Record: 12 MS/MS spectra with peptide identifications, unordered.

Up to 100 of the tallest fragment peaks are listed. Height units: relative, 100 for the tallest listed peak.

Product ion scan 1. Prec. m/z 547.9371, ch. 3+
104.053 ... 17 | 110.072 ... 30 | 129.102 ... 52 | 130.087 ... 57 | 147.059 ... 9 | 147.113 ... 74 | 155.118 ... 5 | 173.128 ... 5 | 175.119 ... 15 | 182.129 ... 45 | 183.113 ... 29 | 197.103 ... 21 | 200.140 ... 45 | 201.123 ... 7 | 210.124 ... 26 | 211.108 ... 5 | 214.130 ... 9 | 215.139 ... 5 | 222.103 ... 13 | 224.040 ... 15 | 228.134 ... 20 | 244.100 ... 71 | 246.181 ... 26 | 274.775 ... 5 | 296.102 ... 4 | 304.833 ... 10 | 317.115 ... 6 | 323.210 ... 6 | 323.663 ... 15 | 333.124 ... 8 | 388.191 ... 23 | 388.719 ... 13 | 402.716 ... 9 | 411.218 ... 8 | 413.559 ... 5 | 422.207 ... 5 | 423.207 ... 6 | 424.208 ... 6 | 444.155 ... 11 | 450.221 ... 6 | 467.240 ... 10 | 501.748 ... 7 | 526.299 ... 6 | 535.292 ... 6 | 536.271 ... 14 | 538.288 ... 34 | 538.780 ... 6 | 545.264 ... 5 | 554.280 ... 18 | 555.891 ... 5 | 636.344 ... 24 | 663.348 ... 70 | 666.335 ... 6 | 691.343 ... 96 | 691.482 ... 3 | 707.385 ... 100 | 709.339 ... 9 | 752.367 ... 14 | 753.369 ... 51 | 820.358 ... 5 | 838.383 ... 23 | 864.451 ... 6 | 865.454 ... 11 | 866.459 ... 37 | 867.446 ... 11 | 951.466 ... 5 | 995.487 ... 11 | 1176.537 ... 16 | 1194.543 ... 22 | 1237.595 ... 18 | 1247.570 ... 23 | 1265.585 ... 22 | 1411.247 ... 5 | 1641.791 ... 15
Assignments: y1 = 147.113, y2 = 246.181, y5 = 535.292, y6 = 709.339, y7 = 838.383, y8 = 951.466, b2 = 214.130, b5 = 554.280, b6 = 691.343, b7 2+ = 402.716, b8 2+ = 467.240, b10 = 1194.543, b11 = 1265.585, y1-H2O = 129.102, y1-NH3 = 130.087, b2-NH3 = 197.103, b5-H2O = 536.271, b9-H2O 2+ = 545.264, b10-H2O = 1176.537, b11-H2O = 1247.570, a6 = 663.348, a11 = 1237.595, precursor = 1641.791, internal C[+71.0371]SA = 333.124, immonium M = 104.053, immonium H = 110.072
Top candidate: GRPGWHIEC[+71.0371]SAMVK [high, 90%]

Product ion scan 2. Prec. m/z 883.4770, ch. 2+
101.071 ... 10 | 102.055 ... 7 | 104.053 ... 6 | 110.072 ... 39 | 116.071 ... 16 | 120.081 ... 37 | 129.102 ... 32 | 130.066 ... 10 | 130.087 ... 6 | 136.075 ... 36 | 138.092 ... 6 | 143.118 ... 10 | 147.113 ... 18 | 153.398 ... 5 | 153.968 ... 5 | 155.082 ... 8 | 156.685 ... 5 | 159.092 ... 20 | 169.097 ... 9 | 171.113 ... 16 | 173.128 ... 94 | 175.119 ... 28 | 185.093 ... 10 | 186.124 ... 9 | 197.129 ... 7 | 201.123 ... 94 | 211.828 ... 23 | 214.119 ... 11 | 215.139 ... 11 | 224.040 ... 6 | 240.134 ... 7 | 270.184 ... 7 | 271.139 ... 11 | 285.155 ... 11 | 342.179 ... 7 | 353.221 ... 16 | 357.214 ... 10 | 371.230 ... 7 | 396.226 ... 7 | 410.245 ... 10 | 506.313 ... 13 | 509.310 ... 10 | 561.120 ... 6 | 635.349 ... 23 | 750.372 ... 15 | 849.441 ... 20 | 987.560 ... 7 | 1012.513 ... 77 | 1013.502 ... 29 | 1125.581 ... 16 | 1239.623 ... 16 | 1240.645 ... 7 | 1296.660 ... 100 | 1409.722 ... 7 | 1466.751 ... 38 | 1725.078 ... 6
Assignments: y1 = 175.119, y4 = 506.313, y5 = 635.349, y6 = 750.372, y7 = 849.441, y8 = 1012.513, y9 = 1125.581, y10 = 1239.623, y11 = 1296.660, y12 = 1409.722, y13 = 1466.751, b2 = 201.123, b4 = 357.214, b6-H2O = 509.310, a2 = 173.128, internal GL-CO = 143.118, internal GL = 171.113, internal LGN = 285.155, internal GLGN = 342.179, immonium E = 102.055, immonium F = 120.081, immonium Y = 136.075
Top candidate: TVVGLGNIYVDEALFR [very high, 99%]

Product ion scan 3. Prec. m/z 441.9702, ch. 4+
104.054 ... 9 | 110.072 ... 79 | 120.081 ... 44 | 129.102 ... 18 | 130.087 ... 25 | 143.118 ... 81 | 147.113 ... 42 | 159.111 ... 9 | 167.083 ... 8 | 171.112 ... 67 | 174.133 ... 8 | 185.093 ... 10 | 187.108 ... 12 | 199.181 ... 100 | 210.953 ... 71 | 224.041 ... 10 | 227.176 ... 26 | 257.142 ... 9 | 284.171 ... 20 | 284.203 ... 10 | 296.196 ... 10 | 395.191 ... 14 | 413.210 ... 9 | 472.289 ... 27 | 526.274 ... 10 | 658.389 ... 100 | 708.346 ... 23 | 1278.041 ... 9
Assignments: y1 = 147.113, y2 = 284.171, y6 = 708.346, b2 = 171.112, y1-H2O = 129.102, y1-NH3 = 130.087, a2 = 143.118, internal VS-CO = 159.111, internal PS-H2O = 167.083, internal PS = 185.093, internal VS = 187.108, immonium M = 104.054, immonium H = 110.072
Top candidate: AVLPSLDDM(ox)VSAEHHK [high, 90%]

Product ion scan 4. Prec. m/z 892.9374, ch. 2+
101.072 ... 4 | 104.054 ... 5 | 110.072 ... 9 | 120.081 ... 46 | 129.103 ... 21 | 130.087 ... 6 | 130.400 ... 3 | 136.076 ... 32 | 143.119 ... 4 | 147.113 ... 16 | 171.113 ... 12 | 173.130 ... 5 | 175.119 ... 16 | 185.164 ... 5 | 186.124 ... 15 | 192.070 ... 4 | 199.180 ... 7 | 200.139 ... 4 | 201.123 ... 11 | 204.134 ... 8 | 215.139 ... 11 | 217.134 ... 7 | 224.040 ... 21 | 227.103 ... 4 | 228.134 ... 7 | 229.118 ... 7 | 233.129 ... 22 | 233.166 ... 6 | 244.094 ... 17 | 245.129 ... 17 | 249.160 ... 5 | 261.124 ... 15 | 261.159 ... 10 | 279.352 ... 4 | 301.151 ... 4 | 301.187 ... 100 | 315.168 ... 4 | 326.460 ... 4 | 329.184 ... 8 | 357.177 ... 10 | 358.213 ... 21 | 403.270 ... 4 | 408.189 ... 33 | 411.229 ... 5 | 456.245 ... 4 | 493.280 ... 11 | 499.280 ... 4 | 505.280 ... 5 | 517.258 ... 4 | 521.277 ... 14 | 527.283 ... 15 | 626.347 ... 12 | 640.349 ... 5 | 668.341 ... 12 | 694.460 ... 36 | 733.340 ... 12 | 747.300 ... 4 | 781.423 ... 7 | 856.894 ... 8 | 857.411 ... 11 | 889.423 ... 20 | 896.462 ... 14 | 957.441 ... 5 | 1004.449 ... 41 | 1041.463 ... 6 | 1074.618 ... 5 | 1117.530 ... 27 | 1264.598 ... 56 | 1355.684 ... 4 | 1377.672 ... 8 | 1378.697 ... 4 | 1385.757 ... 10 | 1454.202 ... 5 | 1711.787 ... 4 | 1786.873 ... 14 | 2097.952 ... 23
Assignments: y1 = 147.113, y2 = 204.134, y3 = 301.187, y5 = 517.258, y7 = 733.340, y9 = 889.423, y10 = 1004.449, y11 = 1117.530, y12 = 1264.598, y13 = 1377.672, b2 = 261.124, b3 = 408.189, b4 = 521.277, b5 = 668.341, b6 = 781.423, b7 = 896.462, y1-H2O = 129.103, y1-NH3 = 130.087, y2-H2O = 186.124, a2 = 233.129, a4 = 493.280, a5 = 640.349, internal VT = 201.123, internal PF-CO = 217.134, internal EP = 227.103, internal ID = 229.118, internal FL-CO = 233.166, internal PF = 245.129, internal FL = 261.159, internal PFL = 358.213, internal PFLF = 505.280, immonium F = 120.081, immonium Y = 136.076
Top candidate: YPFLFIDGVTDSEPGK [very high, 99%]

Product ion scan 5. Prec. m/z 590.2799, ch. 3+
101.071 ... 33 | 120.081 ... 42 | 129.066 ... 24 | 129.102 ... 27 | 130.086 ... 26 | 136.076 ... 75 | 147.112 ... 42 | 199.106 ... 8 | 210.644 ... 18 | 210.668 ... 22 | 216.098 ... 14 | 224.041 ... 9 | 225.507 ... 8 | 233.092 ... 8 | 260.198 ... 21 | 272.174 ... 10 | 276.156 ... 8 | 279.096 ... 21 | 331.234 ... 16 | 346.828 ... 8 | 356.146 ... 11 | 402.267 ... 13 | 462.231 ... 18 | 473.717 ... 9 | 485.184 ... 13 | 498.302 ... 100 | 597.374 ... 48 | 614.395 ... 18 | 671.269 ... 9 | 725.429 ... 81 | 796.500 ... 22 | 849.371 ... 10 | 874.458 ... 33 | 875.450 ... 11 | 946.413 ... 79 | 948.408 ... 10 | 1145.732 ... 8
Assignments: y1 = 147.112, y2 = 260.198, y3 = 331.234, y4 = 402.267, y8 = 874.458, b2 = 279.096, y1-H2O = 129.102, y1-NH3 = 130.086, internal TGG = 216.098, immonium Q = 101.071, immonium Y = 136.076
Top candidate: YDTGGSSQVDDELAALK [high, 90%]

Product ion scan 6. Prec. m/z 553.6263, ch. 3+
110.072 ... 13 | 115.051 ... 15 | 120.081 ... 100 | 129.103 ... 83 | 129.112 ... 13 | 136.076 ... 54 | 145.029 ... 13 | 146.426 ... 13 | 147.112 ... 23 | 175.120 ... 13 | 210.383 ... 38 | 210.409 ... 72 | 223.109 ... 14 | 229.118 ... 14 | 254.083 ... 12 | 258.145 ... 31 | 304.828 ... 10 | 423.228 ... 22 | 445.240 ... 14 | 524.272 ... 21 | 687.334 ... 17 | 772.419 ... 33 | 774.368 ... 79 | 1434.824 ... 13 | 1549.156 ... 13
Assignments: y1 = 147.112, y3 = 423.228, y4 = 524.272, y5 = 687.334, y6 = 774.368, b7 = 772.419, y1-H2O = 129.103, y2-H2O = 258.145, internal LD = 229.118, immonium F = 120.081, immonium Y = 136.076
Top candidate: KTTVLDNISYTFEK [high, 90%]

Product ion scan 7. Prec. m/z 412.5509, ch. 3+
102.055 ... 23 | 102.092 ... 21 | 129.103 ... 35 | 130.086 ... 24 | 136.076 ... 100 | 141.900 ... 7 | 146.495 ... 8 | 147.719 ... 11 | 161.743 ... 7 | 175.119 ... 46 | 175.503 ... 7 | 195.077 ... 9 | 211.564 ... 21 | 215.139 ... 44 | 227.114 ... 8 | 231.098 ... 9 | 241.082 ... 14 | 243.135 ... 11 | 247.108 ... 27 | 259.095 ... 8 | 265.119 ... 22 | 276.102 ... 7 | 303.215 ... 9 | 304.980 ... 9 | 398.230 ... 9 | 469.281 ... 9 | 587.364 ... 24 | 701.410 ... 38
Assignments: y1 = 175.119, y2 = 303.215, y5 = 587.364, y6 = 701.410, b2 = 243.135, a2 = 215.139, internal EE-CO = 231.098, internal EE-H2O = 241.082, internal EE = 259.095, immonium E = 102.055, immonium Y = 136.076
Top candidate: LEEYNGNLKR [very high, 99%]

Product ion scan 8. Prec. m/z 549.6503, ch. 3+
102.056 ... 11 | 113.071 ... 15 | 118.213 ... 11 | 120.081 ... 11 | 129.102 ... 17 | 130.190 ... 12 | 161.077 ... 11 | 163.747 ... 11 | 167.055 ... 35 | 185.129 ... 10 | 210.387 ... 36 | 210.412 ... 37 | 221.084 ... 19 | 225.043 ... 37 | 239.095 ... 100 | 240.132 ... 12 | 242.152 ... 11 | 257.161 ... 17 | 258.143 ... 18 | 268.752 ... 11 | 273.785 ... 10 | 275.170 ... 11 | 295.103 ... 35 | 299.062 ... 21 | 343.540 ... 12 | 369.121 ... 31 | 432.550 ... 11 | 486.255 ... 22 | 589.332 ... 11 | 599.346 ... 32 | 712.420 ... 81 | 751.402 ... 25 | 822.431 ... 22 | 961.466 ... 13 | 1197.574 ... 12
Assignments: y2 = 275.170, y6 = 751.402, y7 = 822.431, b2 = 258.143, b4 = 486.255, b5 = 599.346, b6 = 712.420, y1-H2O = 129.102, y2-H2O = 257.161, b2-H2O = 240.132, immonium E = 102.056, immonium F = 120.081
Top candidate: KEDILLLASEFIQK [very high, 99%]

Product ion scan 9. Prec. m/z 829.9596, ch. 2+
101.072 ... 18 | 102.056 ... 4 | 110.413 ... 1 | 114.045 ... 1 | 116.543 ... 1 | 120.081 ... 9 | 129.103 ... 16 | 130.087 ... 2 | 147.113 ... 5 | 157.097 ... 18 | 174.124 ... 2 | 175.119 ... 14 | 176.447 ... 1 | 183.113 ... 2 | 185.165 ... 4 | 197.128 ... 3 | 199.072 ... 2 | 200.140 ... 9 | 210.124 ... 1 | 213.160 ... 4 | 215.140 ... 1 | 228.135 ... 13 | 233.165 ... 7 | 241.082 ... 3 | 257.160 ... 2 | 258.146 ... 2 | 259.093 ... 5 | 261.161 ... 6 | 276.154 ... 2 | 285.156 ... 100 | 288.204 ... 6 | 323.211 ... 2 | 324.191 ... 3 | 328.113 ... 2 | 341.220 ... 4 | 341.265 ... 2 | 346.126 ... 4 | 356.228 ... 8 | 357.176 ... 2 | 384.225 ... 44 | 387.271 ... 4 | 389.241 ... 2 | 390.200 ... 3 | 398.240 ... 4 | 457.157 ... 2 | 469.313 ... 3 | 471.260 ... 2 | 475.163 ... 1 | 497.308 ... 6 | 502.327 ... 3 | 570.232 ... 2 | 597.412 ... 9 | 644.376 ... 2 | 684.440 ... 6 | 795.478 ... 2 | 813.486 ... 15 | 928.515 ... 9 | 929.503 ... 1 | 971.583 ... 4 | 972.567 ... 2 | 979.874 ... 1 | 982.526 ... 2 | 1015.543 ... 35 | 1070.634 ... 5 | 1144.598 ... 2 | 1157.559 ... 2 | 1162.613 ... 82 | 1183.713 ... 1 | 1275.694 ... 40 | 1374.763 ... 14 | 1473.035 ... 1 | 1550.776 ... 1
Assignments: y1 = 175.119, y2 = 288.204, y3 = 387.271, y5 = 597.412, y6 = 684.440, y7 = 813.486, y8 = 928.515, y9 = 1015.543, y10 = 1162.613, y11 = 1275.694, y12 = 1374.763, b2 = 157.097, b3 = 285.156, b4 = 384.225, b5 = 497.308, b6 = 644.376, y7-H2O = 795.478, y7-H2O 2+ = 398.240, y10-H2O = 1144.598, a2 = 129.103, a3 = 257.160, a4 = 356.228, a5 = 469.313, internal VI-CO = 185.165, internal VQ-CO = 200.140, internal VI = 213.160, internal VQ = 228.135, internal IF-CO = 233.165, internal IF = 261.161, internal QVI = 341.220, immonium Q = 101.072, immonium E = 102.056, immonium F = 120.081
Top candidate: GVQVIFSDESPIVIR [very high, 99%]

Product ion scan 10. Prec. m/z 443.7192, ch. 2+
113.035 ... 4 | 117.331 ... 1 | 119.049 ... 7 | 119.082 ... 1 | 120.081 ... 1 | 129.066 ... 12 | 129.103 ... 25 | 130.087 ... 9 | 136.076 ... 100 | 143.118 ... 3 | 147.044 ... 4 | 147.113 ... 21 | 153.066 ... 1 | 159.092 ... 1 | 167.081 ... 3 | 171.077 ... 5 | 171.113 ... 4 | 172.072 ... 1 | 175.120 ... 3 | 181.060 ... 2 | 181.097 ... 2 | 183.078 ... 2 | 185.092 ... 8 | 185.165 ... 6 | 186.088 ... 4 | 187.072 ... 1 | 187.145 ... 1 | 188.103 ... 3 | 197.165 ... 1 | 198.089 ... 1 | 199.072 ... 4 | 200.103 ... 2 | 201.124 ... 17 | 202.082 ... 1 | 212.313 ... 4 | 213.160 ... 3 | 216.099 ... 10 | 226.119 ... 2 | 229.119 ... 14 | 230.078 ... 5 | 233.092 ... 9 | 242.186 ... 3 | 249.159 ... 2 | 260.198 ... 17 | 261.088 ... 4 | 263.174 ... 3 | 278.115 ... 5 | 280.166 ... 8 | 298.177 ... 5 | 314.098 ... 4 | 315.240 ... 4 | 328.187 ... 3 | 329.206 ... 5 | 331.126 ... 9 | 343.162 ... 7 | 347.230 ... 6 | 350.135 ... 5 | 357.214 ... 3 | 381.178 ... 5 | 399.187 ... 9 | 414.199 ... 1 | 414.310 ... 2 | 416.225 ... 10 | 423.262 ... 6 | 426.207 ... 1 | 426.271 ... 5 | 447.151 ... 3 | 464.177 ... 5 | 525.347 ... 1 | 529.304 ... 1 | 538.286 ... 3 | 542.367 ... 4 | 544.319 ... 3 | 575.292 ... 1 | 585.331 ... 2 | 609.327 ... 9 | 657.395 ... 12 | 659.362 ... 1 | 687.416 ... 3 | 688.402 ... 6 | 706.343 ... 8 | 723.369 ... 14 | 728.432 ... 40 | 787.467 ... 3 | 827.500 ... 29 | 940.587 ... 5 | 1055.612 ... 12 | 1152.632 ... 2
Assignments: y1 = 147.113, y2 = 260.198, y3 = 423.262, y4 = 538.286, y5 = 609.327, y6 = 723.369, b2 = 278.115, b4 = 464.177, y1-H2O = 129.103, y1-NH3 = 130.087, y2-H2O = 242.186, y6-NH3 = 706.343, b2-NH3 = 261.088, b4-NH3 = 447.151, internal ADY = 350.135, immonium Y = 136.076
Top candidate: YNADYIK [very high, 99%]

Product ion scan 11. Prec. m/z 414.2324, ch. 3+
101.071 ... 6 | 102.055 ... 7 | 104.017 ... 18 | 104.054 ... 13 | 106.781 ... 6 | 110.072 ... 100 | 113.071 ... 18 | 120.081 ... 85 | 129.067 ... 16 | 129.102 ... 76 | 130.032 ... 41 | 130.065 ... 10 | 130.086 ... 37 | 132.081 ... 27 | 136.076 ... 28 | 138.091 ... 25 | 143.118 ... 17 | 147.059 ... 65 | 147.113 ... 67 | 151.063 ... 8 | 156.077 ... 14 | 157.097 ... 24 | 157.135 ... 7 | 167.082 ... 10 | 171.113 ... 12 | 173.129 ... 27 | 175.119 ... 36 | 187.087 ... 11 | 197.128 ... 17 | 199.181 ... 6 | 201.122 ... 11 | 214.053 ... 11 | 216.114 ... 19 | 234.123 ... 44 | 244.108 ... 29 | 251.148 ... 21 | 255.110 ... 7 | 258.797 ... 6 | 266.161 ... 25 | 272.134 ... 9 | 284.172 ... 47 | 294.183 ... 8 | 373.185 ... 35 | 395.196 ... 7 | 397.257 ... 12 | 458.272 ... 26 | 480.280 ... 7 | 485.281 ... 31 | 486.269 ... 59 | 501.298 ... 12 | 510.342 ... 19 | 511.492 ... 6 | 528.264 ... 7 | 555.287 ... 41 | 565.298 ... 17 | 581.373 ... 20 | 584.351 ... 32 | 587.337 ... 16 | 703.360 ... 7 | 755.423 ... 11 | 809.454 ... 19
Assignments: y1 = 147.113, y2 = 284.172, y3 = 397.257, y4 = 510.342, y5 = 581.373, y6 = 755.423, y8 2+ = 485.281, b2 = 272.134, b3 = 373.185, b4 = 486.269, y1-H2O = 129.102, y1-NH3 = 130.086, y2-H2O = 266.161, b2-NH3 = 255.110, a4 = 458.272, immonium H = 110.072
Top candidate: DRTIC[+71.0371]ALIHK [high, 90%]

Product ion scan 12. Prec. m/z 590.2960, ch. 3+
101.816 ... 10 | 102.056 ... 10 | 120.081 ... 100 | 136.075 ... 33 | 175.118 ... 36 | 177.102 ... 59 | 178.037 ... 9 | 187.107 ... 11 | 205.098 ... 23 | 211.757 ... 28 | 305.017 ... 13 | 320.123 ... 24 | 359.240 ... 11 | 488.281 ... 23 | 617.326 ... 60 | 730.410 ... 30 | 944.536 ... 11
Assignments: y1 = 175.118, y3 = 359.240, y4 = 488.281, y5 = 617.326, y6 = 730.410, y8 = 944.536, b2 = 205.098, b3 = 320.123, a2 = 177.102, immonium E = 102.056, immonium F = 120.081, immonium Y = 136.075
Top candidate: GFDVNYETLIEEIAR [very high, 99%]

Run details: The sample derives from Bacillus subtilis subsp. subtilis str. 168. Digestion: trypsin. The instrument in this experiment was Q Exactive.